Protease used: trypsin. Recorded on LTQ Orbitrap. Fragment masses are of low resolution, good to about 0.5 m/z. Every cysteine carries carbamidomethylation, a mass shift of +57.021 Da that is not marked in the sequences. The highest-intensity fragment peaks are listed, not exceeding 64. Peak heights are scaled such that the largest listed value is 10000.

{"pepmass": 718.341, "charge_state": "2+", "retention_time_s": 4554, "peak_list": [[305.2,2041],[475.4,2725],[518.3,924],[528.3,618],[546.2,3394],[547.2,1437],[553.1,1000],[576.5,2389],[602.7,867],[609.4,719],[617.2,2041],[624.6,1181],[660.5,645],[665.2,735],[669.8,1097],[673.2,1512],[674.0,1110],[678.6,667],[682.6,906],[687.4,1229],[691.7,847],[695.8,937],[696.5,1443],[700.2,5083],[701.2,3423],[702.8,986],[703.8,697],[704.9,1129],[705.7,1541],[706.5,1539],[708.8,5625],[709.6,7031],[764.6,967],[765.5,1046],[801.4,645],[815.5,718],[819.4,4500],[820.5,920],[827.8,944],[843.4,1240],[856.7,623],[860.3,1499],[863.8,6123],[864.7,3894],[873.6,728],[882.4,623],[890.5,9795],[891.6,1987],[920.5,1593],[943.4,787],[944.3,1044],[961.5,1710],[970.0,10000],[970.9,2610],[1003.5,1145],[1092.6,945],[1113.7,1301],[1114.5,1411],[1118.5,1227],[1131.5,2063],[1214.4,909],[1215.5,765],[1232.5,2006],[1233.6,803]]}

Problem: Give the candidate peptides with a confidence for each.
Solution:
1) GMEDIANETGLTGK 0.99

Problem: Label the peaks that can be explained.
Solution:
y9: 890.5
parent-H2O^2+: 709.6
y8: 819.4
b5: 546.2
y5: 475.4
y6: 576.5
b11: 1131.5
y3: 305.2
b6: 617.2
b12: 1232.5
y9 isotope: 891.6
b9: 961.5
b8: 860.3
b5 isotope: 547.2
b11-NH3: 1114.5
b8-NH3: 843.4
y7-H2O: 687.4
y11: 1118.5
y12^2+: 624.6
y10: 1003.5
b9-NH3: 944.3
a5: 518.3
y8 isotope: 820.5
b12 isotope: 1233.6
b9-H2O: 943.4
y9-NH3: 873.6
y8-H2O: 801.4
b5-H2O: 528.3